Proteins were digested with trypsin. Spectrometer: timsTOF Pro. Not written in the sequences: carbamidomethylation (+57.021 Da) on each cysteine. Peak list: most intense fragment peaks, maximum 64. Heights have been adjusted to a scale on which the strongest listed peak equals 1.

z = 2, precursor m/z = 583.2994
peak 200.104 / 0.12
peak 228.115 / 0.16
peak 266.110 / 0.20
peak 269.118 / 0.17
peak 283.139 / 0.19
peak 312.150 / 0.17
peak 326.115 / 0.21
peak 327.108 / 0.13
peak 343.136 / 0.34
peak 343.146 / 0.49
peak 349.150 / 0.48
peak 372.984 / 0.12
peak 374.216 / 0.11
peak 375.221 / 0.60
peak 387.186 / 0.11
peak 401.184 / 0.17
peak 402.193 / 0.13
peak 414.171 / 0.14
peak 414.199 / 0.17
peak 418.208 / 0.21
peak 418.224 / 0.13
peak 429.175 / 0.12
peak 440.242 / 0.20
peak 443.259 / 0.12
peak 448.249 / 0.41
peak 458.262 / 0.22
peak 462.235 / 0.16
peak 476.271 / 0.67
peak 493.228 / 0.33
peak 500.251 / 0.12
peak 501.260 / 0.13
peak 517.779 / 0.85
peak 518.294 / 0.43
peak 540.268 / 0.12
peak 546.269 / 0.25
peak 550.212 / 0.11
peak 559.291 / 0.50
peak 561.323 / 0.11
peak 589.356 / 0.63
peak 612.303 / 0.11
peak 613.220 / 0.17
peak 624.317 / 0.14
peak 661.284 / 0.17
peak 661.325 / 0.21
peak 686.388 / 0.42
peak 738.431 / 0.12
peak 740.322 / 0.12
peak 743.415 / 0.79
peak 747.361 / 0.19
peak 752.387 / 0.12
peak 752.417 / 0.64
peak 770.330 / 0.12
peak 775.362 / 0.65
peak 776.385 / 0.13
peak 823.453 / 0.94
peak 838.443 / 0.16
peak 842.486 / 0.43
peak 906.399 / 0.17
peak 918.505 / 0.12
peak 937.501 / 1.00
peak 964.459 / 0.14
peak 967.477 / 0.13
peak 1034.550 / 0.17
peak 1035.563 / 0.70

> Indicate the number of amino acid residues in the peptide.
Peptide length = 10 residues.

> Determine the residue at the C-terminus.
Lysine, symbol K.

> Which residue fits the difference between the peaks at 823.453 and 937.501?
The spacing comes out at 114.048. That corresponds to asparagine (N), residue mass 114.043.

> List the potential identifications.
MPNAYLTDLK
Chance of being right: 99%

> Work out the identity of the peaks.
- PNA internal, 283.139
- b3-NH3, 326.115
- b3, 343.146
- NAY internal, 349.150
- y3, 375.221
- y4-H2O, 458.262
- NAYL internal, 462.235
- y4, 476.271
- YLTD internal, 493.228
- y9²⁺, 517.779
- y5, 589.356
- y6, 752.417
- y7, 823.453
- b8, 906.399
- y8, 937.501
- y9, 1034.550